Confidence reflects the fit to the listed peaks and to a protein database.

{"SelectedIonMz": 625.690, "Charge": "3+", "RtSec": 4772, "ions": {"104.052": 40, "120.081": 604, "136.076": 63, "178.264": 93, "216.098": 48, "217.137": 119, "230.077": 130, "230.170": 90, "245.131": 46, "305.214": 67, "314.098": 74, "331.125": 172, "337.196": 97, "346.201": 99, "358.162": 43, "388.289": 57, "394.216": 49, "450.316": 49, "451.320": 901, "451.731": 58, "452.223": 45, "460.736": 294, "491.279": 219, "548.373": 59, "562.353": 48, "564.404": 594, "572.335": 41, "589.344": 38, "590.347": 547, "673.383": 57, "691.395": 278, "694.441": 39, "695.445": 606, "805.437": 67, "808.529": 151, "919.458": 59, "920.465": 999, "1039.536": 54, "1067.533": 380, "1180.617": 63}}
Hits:
1. (+304.21)-GEVTNDFIMLK(+304.21) | 0.99
Mods: a TMTpro tag on the N-terminus and a TMTpro tag on K11
Chemical formula: C72[13C]14H141N15[15N]4O24S
Calculated monoisotopic mass: 1874.0469 Da
Backbone bonds with an ion: 9 of 10
Termini: one end was not made by the enzyme
Stretches of unproven order: G1-E2
Assignments:
- 104.052: immonium M
- 120.081: immonium F
- 216.098: int. TN
- 217.137: int. IM-CO
- 230.077: int. ND
- 245.131: int. IM
- 305.214: tag ion
- 331.125: int. TND
- 451.320: y1
- 491.279: b2
- 562.353: a3
- 564.404: y2
- 572.335: b3-H2O
- 590.347: b3
- 673.383: b4-H2O
- 691.395: b4
- 695.445: y3
- 805.437: b5
- 808.529: y4
- 920.465: b6
- 1039.536: a7
- 1067.533: b7
- 1180.617: b8

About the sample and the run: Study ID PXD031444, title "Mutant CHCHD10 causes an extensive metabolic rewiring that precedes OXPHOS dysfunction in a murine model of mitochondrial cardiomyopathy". The origin of the sample is Mus musculus. Sample conditions: material: heart. Proteolytic enzyme: trypsin. Fragment spectra were generated by HCD and measured on Orbitrap Fusion Lumos.